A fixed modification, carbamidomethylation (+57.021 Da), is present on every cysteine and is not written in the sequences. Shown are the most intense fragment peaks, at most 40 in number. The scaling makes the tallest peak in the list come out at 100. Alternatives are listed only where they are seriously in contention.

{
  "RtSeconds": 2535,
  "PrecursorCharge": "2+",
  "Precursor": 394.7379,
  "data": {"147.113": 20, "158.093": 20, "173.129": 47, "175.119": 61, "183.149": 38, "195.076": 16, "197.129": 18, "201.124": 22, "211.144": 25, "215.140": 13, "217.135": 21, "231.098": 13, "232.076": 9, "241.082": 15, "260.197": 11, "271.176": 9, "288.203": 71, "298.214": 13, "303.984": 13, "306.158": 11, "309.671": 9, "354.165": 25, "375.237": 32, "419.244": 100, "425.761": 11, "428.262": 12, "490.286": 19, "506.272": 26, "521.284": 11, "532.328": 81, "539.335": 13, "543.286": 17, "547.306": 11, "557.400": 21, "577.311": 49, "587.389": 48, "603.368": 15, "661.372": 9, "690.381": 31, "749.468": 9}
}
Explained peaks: 147.113 (y1 +K), 260.197 (y2 +I), 557.400 (y5 +AIL), 232.076 (b2 +AC)
Peptide candidates: {"ACAILIK": "90%"}
Theoretical neutral mass: 787.4626 Da
Backbone bonds with an ion: 3 of 6
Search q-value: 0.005
Protein: Lethal giant larvae homolog 1 (Drosophila) (LLGL1, A1A4K4)
Protein's organism: Bos taurus
Neutral mass: 787.461 Da
Residues the ladder does not order: A1-C2, A3-L5

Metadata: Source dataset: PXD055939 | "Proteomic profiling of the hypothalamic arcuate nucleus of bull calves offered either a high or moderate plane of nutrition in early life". The sample is from Bos taurus. Sample details: material: hypothalamic arcuate nucleus. The sample was digested using trypsin. Instrument: Q Exactive HF, HCD.